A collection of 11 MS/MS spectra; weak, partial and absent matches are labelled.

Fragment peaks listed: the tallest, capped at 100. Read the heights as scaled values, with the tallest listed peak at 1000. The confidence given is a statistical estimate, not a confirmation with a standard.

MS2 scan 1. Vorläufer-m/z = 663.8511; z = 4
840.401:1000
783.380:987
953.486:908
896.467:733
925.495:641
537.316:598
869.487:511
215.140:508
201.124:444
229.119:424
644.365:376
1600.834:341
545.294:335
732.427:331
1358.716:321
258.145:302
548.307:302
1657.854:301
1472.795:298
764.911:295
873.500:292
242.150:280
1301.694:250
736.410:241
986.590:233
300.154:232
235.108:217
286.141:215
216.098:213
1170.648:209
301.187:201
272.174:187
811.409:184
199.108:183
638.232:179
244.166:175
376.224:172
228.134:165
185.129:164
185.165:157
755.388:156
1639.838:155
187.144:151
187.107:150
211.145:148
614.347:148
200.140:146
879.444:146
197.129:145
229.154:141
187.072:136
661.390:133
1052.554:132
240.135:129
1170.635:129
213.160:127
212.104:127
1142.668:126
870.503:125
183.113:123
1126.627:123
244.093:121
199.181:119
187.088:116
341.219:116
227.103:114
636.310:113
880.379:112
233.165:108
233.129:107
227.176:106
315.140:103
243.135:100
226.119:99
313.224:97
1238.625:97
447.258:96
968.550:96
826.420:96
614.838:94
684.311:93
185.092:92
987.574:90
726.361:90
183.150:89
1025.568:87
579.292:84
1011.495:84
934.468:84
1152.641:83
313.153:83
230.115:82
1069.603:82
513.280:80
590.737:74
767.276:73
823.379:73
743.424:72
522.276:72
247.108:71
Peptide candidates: unassigned

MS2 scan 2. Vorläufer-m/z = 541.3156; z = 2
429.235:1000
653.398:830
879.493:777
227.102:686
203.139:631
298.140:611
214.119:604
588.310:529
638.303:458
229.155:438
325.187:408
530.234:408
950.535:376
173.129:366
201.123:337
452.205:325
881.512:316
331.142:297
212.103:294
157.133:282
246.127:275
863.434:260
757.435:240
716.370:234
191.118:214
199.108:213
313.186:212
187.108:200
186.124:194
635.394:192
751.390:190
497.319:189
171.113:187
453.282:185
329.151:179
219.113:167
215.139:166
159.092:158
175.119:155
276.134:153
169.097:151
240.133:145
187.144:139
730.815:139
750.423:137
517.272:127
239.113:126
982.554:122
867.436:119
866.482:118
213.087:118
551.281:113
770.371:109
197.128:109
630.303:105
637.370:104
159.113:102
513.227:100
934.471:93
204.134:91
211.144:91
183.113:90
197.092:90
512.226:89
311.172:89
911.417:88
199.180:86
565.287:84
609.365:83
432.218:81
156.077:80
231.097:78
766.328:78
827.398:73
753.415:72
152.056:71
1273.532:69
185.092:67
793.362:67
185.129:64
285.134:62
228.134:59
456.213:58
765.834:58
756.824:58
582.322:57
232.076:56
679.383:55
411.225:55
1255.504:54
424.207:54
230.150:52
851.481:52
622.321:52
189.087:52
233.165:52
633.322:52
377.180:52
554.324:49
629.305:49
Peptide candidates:
- VTKPNIPEAI [99%]
Explained intensity: 35% | Bond coverage: 6 of 9 | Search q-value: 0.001 | Cleavage: one end was not made by the enzyme | Order not fixed by the main ion series: P4-I6, P7-E8
Annotation: 203.139 is y(2) | 429.235 is y(4) | 753.415 is y(7) | 881.512 is y(8) | 982.554 is y(9) | 201.123 is b(2) | 653.398 is b(6) | 879.493 is b(8) | 950.535 is b(9) | 185.129 is y(2)-H2O | 411.225 is y(4)-H2O | 183.113 is b(2)-H2O | 635.394 is b(6)-H2O | 173.129 is a(2) | 298.140 is internal PEA | 325.187 is internal PNI | 453.282 is internal KPNI | 551.281 is internal PNIPE | 622.321 is internal PNIPEA

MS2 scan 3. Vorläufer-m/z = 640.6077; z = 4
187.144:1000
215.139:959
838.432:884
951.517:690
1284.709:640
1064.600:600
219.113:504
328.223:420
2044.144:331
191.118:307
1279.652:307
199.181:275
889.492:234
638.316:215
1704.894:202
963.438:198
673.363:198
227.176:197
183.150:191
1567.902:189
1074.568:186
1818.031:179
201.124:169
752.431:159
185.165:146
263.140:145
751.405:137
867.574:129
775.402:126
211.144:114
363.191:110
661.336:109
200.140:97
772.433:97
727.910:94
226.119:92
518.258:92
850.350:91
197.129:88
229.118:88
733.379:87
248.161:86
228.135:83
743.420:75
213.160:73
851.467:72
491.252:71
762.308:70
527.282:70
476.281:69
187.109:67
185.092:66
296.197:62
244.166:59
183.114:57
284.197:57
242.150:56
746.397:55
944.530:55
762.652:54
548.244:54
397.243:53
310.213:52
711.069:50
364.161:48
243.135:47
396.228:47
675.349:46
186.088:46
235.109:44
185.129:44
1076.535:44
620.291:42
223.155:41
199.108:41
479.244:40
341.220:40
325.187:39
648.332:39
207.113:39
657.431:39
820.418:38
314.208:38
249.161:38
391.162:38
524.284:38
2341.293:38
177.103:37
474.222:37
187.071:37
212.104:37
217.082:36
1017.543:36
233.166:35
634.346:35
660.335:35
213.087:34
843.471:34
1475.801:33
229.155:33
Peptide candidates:
- FALPSPQ[Deamidated]HILGLPIGQHIYLSTR [90%]
Explained intensity: 25% | Bond coverage: 13 of 22 | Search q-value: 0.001 | Order not fixed by the main ion series: F1-A2, L3-P4, P6-Q7, H8-I9, G11-L12, P13-I14, I18-Y19, S21-R23
Annotation: 363.191 is y(3) | 476.281 is y(4) | 752.431 is y(6) | 889.492 is y(7) | 1017.543 is y(8) | 1074.568 is y(9) | 1284.709 is y(11) | 727.910 is y(13)(2+) | 1567.902 is y(14) | 1818.031 is y(16) | 2044.144 is y(18) | 711.069 is y(19)(3+) | 2341.293 is y(21) | 219.113 is b(2) | 743.420 is b(14)(2+) | 634.346 is y(11)-NH3(2+) | 191.118 is a(2) | 284.197 is internal ILG | 364.161 is internal PQ[Deamidated]H | 396.228 is internal PIGQ | 548.244 is internal PSPQ[Deamidated]H

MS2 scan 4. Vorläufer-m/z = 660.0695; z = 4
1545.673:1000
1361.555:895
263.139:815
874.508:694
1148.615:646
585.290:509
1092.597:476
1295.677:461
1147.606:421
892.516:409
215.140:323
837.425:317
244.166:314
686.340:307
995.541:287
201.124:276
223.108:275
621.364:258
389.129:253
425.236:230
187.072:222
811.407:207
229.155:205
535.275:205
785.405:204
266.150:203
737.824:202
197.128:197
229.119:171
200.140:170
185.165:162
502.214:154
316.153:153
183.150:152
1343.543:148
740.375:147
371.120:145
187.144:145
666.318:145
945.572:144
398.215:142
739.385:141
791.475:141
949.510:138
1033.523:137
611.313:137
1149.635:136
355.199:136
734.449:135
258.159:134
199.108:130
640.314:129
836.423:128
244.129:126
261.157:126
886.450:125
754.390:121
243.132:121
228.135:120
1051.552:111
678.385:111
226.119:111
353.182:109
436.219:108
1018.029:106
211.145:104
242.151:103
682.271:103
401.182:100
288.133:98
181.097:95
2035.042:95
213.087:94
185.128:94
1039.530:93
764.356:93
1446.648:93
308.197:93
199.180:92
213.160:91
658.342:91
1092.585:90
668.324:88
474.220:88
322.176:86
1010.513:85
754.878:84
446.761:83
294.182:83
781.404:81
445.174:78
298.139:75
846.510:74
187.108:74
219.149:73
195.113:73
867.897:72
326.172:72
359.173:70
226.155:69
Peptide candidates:
- GTGLQPGEEELPDIAPPLVTPDEPK and a calcium ion in place of two protons (+37.947 Da), position not fixed by the fragments [40%]
- none of these [60%]
Annotation: 244.166 is y(2) | 187.108 is y(3)(2+) | 585.290 is y(5) | 686.340 is y(6) | 785.405 is y(7) | 995.541 is y(9) | 1092.597 is y(10) | 611.313 is b(7) | 1361.555 is b(13) | 1545.673 is b(15) | 226.155 is y(2)-H2O | 355.199 is y(3)-H2O | 668.324 is y(6)-H2O | 1343.543 is b(13)-H2O | 266.150 is internal APP | 308.197 is internal PPL | 326.172 is internal LPD

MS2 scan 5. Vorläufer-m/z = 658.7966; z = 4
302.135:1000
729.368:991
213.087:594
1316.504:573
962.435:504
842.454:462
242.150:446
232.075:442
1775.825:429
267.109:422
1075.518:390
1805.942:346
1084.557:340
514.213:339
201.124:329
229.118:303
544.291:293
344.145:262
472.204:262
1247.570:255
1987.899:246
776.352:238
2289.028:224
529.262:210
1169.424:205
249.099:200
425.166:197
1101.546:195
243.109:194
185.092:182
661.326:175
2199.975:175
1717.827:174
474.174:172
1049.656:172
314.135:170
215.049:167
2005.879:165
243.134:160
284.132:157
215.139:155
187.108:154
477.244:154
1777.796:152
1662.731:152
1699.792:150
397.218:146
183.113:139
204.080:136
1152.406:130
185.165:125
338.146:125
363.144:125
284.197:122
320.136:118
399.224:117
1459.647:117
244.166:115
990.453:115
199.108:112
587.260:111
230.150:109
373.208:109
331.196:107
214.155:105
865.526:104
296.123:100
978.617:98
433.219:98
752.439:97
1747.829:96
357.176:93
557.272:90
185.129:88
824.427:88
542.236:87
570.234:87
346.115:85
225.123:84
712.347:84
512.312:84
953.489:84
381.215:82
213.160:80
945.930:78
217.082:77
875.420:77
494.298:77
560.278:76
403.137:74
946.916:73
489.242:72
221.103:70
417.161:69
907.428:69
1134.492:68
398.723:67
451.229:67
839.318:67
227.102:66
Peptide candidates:
- IDDPTDSKPEDWDKPEHIPDPDA [90%]
Explained intensity: 15% | Bond coverage: 7 of 22 | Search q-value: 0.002 | Cleavage: one end was not made by the enzyme | Order not fixed by the main ion series: I1-D2, P4-K14, P15-H17, P21-A23
Annotation: 302.135 is y(3) | 417.161 is y(4) | 514.213 is y(5) | 990.453 is y(9) | 2289.028 is y(20) | 229.118 is b(2) | 344.145 is b(3) | 2005.879 is b(17) | 201.124 is a(2)

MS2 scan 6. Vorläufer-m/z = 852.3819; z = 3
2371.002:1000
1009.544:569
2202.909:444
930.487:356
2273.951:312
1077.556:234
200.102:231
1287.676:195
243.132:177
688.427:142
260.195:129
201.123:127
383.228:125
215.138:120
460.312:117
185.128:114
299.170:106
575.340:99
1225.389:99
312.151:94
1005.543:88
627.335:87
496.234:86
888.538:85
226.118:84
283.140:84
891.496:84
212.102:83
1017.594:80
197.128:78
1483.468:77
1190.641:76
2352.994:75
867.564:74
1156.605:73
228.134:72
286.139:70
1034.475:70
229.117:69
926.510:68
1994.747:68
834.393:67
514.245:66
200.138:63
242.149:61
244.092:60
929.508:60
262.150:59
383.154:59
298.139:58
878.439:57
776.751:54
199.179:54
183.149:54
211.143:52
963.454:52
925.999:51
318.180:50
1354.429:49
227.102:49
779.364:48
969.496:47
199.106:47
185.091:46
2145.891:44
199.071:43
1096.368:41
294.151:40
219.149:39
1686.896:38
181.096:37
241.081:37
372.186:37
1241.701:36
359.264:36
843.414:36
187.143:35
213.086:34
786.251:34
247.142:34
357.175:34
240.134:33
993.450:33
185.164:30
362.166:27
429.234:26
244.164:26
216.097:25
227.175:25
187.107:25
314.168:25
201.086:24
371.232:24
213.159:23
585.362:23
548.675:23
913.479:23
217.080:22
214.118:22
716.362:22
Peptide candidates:
- AIPAGC[Carbamidomethyl]GDEEEEEEESILDTVLK with a sodium ion in place of a proton (+21.982 Da) (unlocalised) [90%]
Annotation: 260.195 is y(2) | 359.264 is y(3) | 460.312 is y(4) | 575.340 is y(5) | 688.427 is y(6) | 888.538 is y(8) | 2145.891 is y(18) | 2202.909 is y(19) | 2273.951 is y(20) | 2371.002 is y(21) | 185.128 is b(2) | 2352.994 is y(21)-H2O | 226.118 is internal PAG | 429.234 is internal SILD

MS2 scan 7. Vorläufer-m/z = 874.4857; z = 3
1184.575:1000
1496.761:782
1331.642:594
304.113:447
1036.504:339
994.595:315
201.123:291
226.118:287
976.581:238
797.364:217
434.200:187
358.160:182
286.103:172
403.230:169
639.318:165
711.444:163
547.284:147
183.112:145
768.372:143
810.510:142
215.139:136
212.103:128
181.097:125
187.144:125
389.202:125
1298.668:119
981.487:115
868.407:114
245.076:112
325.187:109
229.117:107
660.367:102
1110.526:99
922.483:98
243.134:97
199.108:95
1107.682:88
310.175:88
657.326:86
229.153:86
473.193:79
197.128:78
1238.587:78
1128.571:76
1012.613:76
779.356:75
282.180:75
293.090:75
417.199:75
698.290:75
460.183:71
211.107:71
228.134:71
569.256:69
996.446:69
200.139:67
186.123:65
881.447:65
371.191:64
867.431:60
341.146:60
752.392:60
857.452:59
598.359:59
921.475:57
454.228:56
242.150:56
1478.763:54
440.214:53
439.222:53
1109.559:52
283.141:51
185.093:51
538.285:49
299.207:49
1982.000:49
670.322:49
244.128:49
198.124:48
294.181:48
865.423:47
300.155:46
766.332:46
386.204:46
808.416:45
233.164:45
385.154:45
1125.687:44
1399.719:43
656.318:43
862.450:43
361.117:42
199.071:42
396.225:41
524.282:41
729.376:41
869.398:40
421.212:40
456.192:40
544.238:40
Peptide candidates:
- [Carbamidomethyl]-LKLGEIVTTIPTIGFNVETVEYK [65%]
- LK[Carbamidomethyl]LGEIVTTIPTIGFNVETVEYK [5%]
- none of these [30%]
Same sequence; the site is what is uncertain.
Annotation for the leading candidate: 310.175 is y(2) | 439.222 is y(3) | 538.285 is y(4) | 768.372 is y(6) | 867.431 is y(7) | 981.487 is y(8) | 1128.571 is y(9) | 1298.668 is y(11) | 1399.719 is y(12) | 1496.761 is y(13) | 299.207 is b(2) | 598.359 is b(5) | 711.444 is b(6) | 810.510 is b(7) | 1012.613 is b(9) | 1125.687 is b(10) | 421.212 is y(3)-H2O | 211.107 is y(3)-H2O(2+) | 1110.526 is y(9)-H2O | 1478.763 is y(13)-H2O | 282.180 is b(2)-NH3 | 994.595 is b(9)-H2O | 1107.682 is b(10)-H2O | 300.155 is internal LGE

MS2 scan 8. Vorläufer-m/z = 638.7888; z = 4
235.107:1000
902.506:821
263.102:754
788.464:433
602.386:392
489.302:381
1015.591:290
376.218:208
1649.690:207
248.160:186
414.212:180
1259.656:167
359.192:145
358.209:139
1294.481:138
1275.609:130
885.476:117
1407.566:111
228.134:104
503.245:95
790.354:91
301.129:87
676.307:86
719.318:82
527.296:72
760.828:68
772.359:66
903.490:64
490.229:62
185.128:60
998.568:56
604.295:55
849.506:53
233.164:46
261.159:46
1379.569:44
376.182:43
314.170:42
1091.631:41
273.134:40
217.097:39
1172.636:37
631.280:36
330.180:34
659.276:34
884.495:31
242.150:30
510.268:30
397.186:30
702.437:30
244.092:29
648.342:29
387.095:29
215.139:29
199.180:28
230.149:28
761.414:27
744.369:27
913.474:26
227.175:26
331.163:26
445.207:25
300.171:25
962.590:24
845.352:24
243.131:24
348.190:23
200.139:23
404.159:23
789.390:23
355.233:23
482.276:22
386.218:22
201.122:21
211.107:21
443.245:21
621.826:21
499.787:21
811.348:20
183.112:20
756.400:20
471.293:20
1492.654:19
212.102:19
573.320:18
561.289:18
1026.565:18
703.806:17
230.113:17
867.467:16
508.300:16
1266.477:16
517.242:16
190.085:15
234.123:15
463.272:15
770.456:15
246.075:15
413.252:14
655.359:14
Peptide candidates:
- DQAQEDAQVAAEILEIADTPSGDK with a calcium ion in place of two protons (+37.947 Da); the site is not settled [40%]
- none of these [60%]
Annotation: 503.245 is y(5) | 604.295 is y(6) | 719.318 is y(7) | 790.354 is y(8) | 244.092 is b(2) | 1294.481 is b(12) | 1407.566 is b(13) | 1649.690 is b(15) | 1379.569 is a(13)

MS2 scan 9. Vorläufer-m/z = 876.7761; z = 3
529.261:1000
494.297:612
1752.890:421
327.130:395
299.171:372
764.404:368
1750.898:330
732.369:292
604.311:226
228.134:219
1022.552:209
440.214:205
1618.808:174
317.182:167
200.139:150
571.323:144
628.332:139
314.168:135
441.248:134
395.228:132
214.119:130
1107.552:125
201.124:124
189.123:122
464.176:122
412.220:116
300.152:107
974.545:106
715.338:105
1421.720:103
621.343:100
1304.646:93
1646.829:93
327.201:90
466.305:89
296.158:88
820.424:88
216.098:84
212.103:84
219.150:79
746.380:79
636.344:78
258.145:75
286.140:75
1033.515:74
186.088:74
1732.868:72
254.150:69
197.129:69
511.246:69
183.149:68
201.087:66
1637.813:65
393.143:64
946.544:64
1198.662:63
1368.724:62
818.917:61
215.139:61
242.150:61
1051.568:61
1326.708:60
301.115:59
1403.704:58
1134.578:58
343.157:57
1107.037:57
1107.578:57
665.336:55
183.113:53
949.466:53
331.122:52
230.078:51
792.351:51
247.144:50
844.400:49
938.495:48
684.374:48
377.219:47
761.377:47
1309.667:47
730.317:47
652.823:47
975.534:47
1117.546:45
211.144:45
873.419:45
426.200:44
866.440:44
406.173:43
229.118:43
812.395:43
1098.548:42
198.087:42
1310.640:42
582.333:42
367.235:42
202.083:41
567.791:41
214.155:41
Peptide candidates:
- VTGLHQQPLC[Carbamidomethyl]TSVNTIYDNAVQGL [90%]
Explained intensity: 21% | Bond coverage: 11 of 23 | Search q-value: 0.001 | Cleavage: one end was not made by the enzyme | Order not fixed by the main ion series: V1-T2, L4-Q6, P8-L9, T11-V13, N14-T15, I16-A20, G23-L24
Annotation: 189.123 is y(2) | 317.182 is y(3) | 201.124 is b(2) | 258.145 is b(3) | 636.344 is b(6) | 764.404 is b(7) | 974.545 is b(9) | 1134.578 is b(10) | 567.791 is b(10)(2+) | 1421.720 is b(13) | 818.917 is b(15)(2+) | 1107.037 is b(20)(2+) | 299.171 is y(3)-H2O | 183.113 is b(2)-H2O | 1117.546 is b(10)-NH3 | 1304.646 is b(12)-H2O | 652.823 is b(12)-H2O(2+) | 1403.704 is b(13)-H2O | 1618.808 is b(15)-H2O | 1732.868 is b(16)-NH3 | 866.440 is b(16)-H2O(2+) | 946.544 is a(9)

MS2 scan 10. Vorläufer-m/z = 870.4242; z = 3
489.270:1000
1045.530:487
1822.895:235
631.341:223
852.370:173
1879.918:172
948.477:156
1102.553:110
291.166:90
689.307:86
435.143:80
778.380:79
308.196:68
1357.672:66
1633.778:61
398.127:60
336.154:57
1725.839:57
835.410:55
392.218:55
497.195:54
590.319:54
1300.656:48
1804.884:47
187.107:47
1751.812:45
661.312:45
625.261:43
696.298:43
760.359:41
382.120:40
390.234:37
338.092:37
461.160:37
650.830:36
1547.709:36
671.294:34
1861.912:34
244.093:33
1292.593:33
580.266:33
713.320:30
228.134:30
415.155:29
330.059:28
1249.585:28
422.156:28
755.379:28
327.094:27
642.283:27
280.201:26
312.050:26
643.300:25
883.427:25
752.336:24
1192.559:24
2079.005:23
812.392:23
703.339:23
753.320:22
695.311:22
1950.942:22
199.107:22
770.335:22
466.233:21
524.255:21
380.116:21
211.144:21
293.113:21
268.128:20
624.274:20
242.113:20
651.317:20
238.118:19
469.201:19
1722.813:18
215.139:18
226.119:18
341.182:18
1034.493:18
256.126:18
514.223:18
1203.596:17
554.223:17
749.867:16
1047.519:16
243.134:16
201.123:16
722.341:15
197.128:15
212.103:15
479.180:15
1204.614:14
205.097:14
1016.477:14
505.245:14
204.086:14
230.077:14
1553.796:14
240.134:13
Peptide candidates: unassigned

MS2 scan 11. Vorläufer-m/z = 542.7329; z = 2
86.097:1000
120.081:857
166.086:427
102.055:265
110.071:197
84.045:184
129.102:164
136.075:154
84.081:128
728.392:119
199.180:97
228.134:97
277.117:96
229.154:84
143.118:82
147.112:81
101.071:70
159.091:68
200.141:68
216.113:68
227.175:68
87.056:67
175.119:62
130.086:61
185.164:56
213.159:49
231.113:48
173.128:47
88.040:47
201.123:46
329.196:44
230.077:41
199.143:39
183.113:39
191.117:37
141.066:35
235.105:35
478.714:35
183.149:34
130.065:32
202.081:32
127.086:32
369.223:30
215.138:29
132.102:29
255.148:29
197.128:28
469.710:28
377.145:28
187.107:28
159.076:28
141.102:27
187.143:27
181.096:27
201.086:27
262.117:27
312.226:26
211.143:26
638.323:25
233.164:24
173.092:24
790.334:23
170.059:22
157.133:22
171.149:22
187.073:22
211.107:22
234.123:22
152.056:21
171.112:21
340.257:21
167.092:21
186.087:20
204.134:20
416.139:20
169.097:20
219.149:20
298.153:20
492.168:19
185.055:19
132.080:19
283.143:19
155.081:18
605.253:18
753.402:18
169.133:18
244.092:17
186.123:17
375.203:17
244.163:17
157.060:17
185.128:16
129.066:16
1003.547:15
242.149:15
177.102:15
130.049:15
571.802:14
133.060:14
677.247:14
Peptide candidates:
- INFDDNAEF [50%]
- none of these [50%]
Annotation: 166.086 is y(1) | 228.134 is b(2) | 375.203 is b(3) | 605.253 is b(5) | 790.334 is b(7) | 277.117 is y(2)-H2O | 211.107 is b(2)-NH3 | 200.141 is a(2) | 173.092 is internal AE-CO | 186.087 is internal NA | 201.086 is internal AE | 202.081 is internal DN-CO | 230.077 is internal DN | 234.123 is internal NF-CO | 262.117 is internal NF | 377.145 is internal NFD | 416.139 is internal DDNA | 492.168 is internal NFDD | 84.045 is Imm-E-H2O | 86.097 is Imm-L/I | 87.056 is Imm-N | 88.040 is Imm-D | 102.055 is Imm-E | 120.081 is Imm-F

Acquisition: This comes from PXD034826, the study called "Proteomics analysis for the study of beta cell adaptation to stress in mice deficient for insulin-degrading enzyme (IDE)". This one is from Mus musculus. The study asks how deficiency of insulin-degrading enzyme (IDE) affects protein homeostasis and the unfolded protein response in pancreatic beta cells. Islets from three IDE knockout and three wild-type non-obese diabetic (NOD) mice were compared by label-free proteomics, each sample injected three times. Digestion: trypsin. The spectra were recorded on timsTOF. Fragment m/z values are singly charged equivalents where a charge could be assigned, and as recorded otherwise.